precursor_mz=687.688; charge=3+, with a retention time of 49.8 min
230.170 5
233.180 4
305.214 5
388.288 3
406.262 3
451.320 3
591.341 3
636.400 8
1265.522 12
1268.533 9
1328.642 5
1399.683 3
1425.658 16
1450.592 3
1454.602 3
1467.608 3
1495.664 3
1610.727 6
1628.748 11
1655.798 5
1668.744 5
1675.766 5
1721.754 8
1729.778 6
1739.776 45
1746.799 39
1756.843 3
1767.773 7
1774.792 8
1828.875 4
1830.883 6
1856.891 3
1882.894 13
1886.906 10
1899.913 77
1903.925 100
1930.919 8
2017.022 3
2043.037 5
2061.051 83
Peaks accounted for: 2061.051 p | 1425.658 b11 | 636.400 y3 | 1610.727 b13 | 1655.798 y13 | 305.214 intact tag | 1328.642 y9 | 591.341 b3 | 451.320 y1 | 1399.683 y10 | 406.262 b1
ID: [TMTpro]-TGQAAGFSYTDANK[TMTpro] plus a sodium ion in place of a proton (+21.982 Da), site not determined
Assignment confidence: low
Measured neutral mass: 2060.042 Da

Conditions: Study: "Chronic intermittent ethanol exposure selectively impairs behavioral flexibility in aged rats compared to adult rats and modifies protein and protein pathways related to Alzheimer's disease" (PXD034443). Sampled organism(s): Rattus norvegicus. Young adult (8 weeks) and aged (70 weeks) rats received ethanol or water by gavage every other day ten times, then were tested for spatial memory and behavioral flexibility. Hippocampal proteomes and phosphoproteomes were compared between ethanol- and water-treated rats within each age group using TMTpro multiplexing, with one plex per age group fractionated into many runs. Proteolytic enzyme: trypsin. For these measurements the instrument was Q Exactive HF.